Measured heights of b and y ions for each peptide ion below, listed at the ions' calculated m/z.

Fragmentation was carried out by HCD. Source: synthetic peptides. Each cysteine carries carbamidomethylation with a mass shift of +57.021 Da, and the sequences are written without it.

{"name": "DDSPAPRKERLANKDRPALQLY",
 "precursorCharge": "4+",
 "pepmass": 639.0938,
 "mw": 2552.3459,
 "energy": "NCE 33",
 "mz_array": [182.08, 231.06, 295.17, 318.09, 576.79, 617.33, 673.36, 711.05, 746.09, 753.74, 775.10, 789.92, 791.43, 813.45, 847.43],
 "intensity_array": [774, 191, 164, 34, 22, 21, 53, 250, 89, 999, 74, 16, 206, 21, 22],
 "label": ["y1", "b2", "y2", "b3", "b10^2+", "b16^3+", "b18^3+", "b19^3+", "y19^3+", "b20^3+", "y20^3+", "b14^2+", "b21^3+", "y21^3+", "b15^2+"]}

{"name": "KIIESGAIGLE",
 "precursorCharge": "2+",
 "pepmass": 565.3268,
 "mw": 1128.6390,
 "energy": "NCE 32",
 "mz_array": [148.06, 242.19, 261.14, 318.17, 350.21, 355.27, 406.75, 431.25, 435.26, 484.31, 559.31, 699.40, 812.49, 869.51, 982.59],
 "intensity_array": [999, 33, 244, 88, 27, 69, 20, 57, 39, 53, 12, 561, 267, 859, 158],
 "label": ["y1", "b2", "y2", "y3", "b7^2+", "b3", "b8^2+", "y4", "b9^2+", "b4", "y6", "b7", "b8", "b9", "b10"]}

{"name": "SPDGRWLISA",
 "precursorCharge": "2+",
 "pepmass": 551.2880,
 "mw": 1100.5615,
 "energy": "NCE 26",
 "mz_array": [177.09, 185.09, 290.17, 300.12, 406.71, 463.25, 506.76, 507.77, 699.32, 802.46, 812.40, 917.48, 925.49],
 "intensity_array": [916, 230, 95, 68, 293, 773, 430, 999, 67, 143, 539, 675, 809],
 "label": ["y2", "b2", "y3", "b3", "b7^2+", "b8^2+", "b9^2+", "y9^2+", "b6", "y7", "b7", "y8", "b8"]}

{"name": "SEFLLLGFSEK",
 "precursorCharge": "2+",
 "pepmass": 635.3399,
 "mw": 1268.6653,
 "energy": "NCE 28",
 "mz_array": [147.11, 217.08, 363.19, 364.15, 477.23, 510.26, 527.30, 567.28, 590.32, 680.36, 703.40, 760.42, 793.45, 906.53, 1053.60],
 "intensity_array": [255, 846, 199, 625, 338, 102, 124, 854, 192, 823, 115, 173, 999, 500, 476],
 "label": ["y1", "b2", "y3", "b3", "b4", "y4", "y9^2+", "y5", "b5", "y6", "b6", "b7", "y7", "y8", "y9"]}

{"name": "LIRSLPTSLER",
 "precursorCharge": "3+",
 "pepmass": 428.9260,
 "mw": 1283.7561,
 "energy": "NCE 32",
 "mz_array": [175.12, 192.14, 209.13, 227.18, 235.66, 252.64, 292.20, 304.16, 340.73, 351.69, 383.28, 417.25, 470.31, 504.28, 529.80, 583.39, 586.34, 605.33, 702.38, 781.49, 868.53, 902.49],
 "intensity_array": [321, 11, 17, 33, 39, 9, 25, 266, 59, 147, 134, 351, 461, 809, 71, 999, 101, 584, 249, 28, 20, 9],
 "label": ["y1", "b3^2+", "y3^2+", "b2", "b4^2+", "y4^2+", "b5^2+", "y2", "b6^2+", "y6^2+", "b3", "y3", "b4", "y4", "y9^2+", "b5", "y10^2+", "y5", "y6", "b7", "b8", "y8"]}

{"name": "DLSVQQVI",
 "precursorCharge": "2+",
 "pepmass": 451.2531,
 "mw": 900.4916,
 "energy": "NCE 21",
 "mz_array": [132.10, 229.12, 359.23, 543.28, 770.40],
 "intensity_array": [689, 486, 43, 74, 999],
 "label": ["y1", "b2", "y3", "b5", "b7"]}